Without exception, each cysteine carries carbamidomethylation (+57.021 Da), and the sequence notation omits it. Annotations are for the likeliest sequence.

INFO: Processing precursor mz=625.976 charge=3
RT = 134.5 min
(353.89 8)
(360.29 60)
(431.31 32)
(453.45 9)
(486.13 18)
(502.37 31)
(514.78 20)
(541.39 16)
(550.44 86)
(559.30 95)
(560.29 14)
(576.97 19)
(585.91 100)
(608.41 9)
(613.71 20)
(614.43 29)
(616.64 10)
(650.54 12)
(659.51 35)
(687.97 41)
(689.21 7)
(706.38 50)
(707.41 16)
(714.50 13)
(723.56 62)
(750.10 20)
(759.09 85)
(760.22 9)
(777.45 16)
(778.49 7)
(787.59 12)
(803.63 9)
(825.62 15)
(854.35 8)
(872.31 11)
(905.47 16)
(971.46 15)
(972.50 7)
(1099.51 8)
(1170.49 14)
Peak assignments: y3+ = 360.29 | y4+ = 431.31 | y5+ = 502.37 | y6+ = 559.30 | y7+ = 706.38 | y7++ = 353.89 | y8+ = 777.45 | y10+ = 905.47 | y10++ = 453.45 | b7+ = 872.31 | b8+ = 971.46 | b9++ = 514.78 | b10+ = 1099.51 | b10++ = 550.44 | b11+ = 1170.49 | b11++ = 585.91 | b12++ = 659.51 | b13++ = 687.97 | b14++ = 723.56 | b15++ = 759.09 | b16++ = 787.59 | b7-H2O+ = 854.35 | b11-H2O++ = 576.97 | b12-H2O++ = 650.54 | b14-H2O++ = 714.50 | b15-H2O++ = 750.10 | b10-H2O++ or y6-H2O+ = 541.39 | y6+ isotope = 560.29 | y7+ isotope = 707.41 | b8+ isotope = 972.50
Leading candidate: ENCLNQLVGAAFGAAGQR [99%]
Mods: only the fixed ones | Share of listed intensity explained: 88% | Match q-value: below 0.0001 | Measured neutral mass: 1874.906 Da | Residues the ladder does not order: E1-L7, Q17-R18

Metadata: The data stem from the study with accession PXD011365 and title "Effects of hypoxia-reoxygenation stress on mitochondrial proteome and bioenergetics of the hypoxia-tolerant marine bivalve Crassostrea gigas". Taxon: Magallana gigas. Recorded for this sample: material: gill mitochondria; extract: phosphoprotein-enriched mitochondrial proteins. Protein digestion was performed with trypsin. Precursors were fragmented using CID. Low-resolution MS/MS; allow 0.5 m/z on fragment masses.